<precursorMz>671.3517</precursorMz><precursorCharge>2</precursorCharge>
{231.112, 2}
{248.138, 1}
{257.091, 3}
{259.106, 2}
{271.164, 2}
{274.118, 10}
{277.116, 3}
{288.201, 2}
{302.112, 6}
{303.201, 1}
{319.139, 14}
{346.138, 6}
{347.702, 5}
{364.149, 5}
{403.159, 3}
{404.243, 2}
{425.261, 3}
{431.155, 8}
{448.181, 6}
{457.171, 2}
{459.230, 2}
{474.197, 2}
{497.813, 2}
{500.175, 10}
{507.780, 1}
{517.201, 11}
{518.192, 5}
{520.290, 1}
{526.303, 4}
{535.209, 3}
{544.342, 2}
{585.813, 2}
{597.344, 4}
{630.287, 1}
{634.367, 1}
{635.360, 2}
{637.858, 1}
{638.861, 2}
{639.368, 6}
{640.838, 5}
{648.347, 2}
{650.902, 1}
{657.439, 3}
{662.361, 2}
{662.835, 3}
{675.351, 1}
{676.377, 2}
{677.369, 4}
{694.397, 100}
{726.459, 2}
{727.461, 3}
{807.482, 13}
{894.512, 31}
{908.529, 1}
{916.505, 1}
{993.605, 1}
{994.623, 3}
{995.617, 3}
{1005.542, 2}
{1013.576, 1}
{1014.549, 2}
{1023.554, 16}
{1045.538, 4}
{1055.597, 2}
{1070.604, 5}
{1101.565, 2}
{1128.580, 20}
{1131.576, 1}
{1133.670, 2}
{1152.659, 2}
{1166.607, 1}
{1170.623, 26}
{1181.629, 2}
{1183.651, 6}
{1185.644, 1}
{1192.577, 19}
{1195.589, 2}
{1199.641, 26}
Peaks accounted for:
ion	m/z
internal FE-18	259.11
internal FE	277.12
y_2	288.20
b_2-17	302.11
b_2	319.14
internal FES-18	346.14
y_6(2+)	347.70
internal FES	364.15
y_7(2+)	404.24
y_3	425.26
b_3-17	431.16
b_3	448.18
b_4-18	517.20
internal PATHI	520.29
y_4	526.30
b_4	535.21
y_10(2+)	585.81
y_5	597.34
b_5-18	630.29
prec-17(2+)	662.84
y_6-17	677.37
y_6	694.40
y_7	807.48
y_8	894.51
y_9-18	1005.54
y_9	1023.55
y_10	1170.62
Assignment: [Carbamyl]-QFESLPATHIR - very likely, 90%
Chemical formula: C59H92N18O18 | Explained intensity: 60% | Bond coverage: 9 of 10 | Protein match: Metastasis-associated protein MTA2 (MTA2, O94776) | Location: 93-103 | Observed mass: 1340.689 Da | Order not fixed by the main ion series: I10-R11

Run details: Taxon: Homo sapiens. Sample details: strain: BT-474; material: cultured breast cancer cells; extract: full proteome, hydrophilic strong anion exchange fractionation; fraction: 5. enzyme=trypsin. The fragments were produced by HCD.